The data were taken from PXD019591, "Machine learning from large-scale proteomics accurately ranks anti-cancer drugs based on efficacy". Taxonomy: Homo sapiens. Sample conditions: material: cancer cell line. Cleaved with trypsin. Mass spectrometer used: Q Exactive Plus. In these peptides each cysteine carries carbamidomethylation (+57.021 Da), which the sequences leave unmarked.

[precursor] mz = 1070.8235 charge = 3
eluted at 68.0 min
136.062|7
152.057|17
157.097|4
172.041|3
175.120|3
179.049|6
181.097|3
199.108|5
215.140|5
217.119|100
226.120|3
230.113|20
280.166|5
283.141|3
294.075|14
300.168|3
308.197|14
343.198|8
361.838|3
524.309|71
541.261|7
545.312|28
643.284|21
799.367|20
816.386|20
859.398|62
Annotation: no ion series assigned
Candidate: unidentified